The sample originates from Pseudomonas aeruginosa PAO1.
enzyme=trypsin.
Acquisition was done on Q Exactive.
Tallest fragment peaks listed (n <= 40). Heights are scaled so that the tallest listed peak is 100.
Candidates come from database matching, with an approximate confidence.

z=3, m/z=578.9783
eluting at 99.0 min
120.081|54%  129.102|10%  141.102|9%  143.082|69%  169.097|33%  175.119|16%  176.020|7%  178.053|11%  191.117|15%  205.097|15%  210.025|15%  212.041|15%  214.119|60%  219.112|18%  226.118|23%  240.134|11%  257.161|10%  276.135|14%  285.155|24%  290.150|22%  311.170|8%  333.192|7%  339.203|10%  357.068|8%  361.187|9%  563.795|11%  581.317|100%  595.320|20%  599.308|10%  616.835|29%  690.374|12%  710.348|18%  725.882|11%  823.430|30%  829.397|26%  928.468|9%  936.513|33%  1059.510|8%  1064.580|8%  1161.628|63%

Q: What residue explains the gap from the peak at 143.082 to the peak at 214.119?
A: The residue mass of alanine (A) is 71.037, which matches the gap of 71.037.

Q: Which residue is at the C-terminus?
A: It is arginine (R).

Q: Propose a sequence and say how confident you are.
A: AAAAAFAPQLLDYKER
Confidence: secure

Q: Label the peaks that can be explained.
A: 581.317 (y9^2); 143.082 (b2); 1161.628 (y9); 214.119 (b3); 120.081 (immonium F); 169.097 (int. AP); 936.513 (y7); 823.430 (y6); 616.835 (y10^2); 285.155 (b4); 226.118 (int. PQ); 290.150 (int. AAF); 595.320 (y4); 710.348 (y5); 219.112 (int. AF); 175.119 (y1); 191.117 (int. AF-CO); 690.374 (y11^2); 725.882 (y12^2); 257.161 (a4); 339.203 (int. PQL); 361.187 (int. AAAF); 141.102 (int. AP-CO); 1064.580 (y8)

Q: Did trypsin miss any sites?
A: The peptide has 1, after K14.